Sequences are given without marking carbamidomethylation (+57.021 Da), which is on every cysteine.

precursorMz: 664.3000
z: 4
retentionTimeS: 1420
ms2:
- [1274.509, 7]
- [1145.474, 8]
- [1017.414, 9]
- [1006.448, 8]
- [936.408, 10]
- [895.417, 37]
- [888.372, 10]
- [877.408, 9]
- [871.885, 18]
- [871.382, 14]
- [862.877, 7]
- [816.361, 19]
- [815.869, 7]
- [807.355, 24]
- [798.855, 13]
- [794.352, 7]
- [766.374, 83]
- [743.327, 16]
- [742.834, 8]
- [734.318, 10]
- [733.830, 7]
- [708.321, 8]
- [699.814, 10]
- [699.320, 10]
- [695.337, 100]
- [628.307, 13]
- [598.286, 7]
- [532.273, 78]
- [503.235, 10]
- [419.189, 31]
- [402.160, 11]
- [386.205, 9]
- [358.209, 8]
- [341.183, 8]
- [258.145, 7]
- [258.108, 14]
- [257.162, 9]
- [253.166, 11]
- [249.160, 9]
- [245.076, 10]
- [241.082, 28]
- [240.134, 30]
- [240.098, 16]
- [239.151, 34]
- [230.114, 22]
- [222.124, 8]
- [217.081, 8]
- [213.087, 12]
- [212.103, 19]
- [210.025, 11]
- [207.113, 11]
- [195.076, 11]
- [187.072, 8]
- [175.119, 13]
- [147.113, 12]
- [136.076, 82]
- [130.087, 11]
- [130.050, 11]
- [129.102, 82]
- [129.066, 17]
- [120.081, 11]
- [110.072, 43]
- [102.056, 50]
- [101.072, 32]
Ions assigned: y3 419.189, y4 532.273, y5 695.337, y6 766.374, y7 895.417, b2 257.162, b3 358.209, b12++ 708.321, b14++ 816.361, y2-H2O 245.076, y3-NH3 402.160, y7-H2O 877.408, y8-NH3 1006.448, y8-H2O++ 503.235, b2-H2O 239.151, b2-NH3 240.134, b3-NH3 341.183, b5-NH3 598.286, b12-H2O++ 699.320, b12-NH3++ 699.814, b13-H2O++ 742.834, b13-NH3++ 743.327, b14-H2O++ 807.355, b15-H2O++ 871.382, b15-NH3++ 871.885, b16-NH3++ 936.408, a1 101.072, internal EG 187.072, internal TQ-H2O 212.103, internal ES 217.081, internal TQ 230.114, internal QE-H2O 240.098, internal QE 258.108, E immonium 102.056, Y immonium 136.076
First choice: QKTQEEGEERAESEQEAYLRED, probability 90%
PTMs: none
Mass error: -1.2 ppm
Explained intensity: 67%
Cleavages seen: 9 of 21
Source protein: Diablo IAP-binding mitochondrial protein (DIABLO, Q9NR28)
Location: 218-239
Species: Homo sapiens
Stretches of unproven order: Q1-K2, Q4-E12, S13-E14, R20-D22

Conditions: Species: Homo sapiens. Sample details: material: ejaculated spermatozoa. Fragmentation by HCD.